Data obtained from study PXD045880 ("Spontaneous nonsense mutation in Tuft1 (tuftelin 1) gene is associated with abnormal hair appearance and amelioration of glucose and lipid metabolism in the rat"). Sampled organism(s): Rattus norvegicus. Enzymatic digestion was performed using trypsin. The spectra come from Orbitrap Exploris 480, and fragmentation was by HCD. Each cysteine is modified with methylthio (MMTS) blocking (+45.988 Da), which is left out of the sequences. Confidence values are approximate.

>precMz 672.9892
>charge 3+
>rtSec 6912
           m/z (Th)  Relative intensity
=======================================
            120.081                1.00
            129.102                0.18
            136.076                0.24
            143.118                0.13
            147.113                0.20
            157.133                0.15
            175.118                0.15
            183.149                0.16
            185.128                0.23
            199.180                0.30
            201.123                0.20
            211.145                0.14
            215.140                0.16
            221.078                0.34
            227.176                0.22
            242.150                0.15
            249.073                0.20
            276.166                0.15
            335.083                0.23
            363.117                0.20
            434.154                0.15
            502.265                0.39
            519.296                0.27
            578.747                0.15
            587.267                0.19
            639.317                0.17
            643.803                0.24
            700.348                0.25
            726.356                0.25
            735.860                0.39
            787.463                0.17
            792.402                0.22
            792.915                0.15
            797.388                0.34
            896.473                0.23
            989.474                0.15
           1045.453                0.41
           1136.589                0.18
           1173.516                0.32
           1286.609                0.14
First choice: VCNALALLQCVASHPETR
Probability: 99%
Formula: C83H141N25O25S4 | Calculated mass: 2015.9413 Da | Share of listed intensity explained: 65% | Bonds covered: 15 of 17 | Protein match: CCR4-NOT transcription complex subunit 9 (Cnot9, Q5PQL2) | Organism: Rattus norvegicus | Neutral mass: 2015.946 Da | Stretches of unproven order: V1-C2, P15-E16
What each peak is:
175.118  y1+
276.166  y2+
502.265  y4+
639.317  y5+
726.356  y6+
797.388  y7+
896.473  y8+
1045.453  y9+
1173.516  y10+
587.267  y10++
1286.609  y11+
643.803  y11++
700.348  y12++
735.860  y13++
792.402  y14++
249.073  b2+
363.117  b3+
434.154  b4+
578.747  y10-NH3++
221.078  a2+
157.133  int(AL-CO)
185.128  int(AL)
199.180  int(LL-CO)
227.176  int(LL)
242.150  int(LQ)
335.083  int(CNA)